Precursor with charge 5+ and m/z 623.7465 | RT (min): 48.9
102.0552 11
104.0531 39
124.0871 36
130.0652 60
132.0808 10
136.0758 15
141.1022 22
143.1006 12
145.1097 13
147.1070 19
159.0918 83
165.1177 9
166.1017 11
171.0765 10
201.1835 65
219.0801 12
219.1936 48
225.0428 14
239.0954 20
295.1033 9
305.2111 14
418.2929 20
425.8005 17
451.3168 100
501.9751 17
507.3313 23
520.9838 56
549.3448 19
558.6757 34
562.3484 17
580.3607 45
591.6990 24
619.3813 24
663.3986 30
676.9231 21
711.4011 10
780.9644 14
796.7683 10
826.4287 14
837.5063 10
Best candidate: (+304.21)-LK(+304.21)YPIEHGIITNWDDMEK(+304.21) (confidence 99%)
Modified residues: an iTRAQ 8-plex tag on the N-terminus, an iTRAQ 8-plex tag on K2 and an iTRAQ 8-plex tag on K18; Chemical formula: C121[13C]21H224N33[15N]3O39S; Calculated mass: 3113.6988 Da; Precursor mass error: -0.9 ppm
Annotated peaks: 451.3168 y1; 580.3607 y2; 711.4011 y3; 826.4287 y4; 418.2929 b1; 425.8005 b2++; 507.3313 b3++; 676.9231 b6++; 591.6990 b10+++; 663.3986 b12+++; 562.3484 y2-H2O; 102.0552 imm. E; 104.0531 imm. M; 136.0758 imm. Y; 159.0918 imm. W; 305.2111 whole tag

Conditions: Proteolytic enzyme: trypsin. The instrument in this experiment was Q Exactive.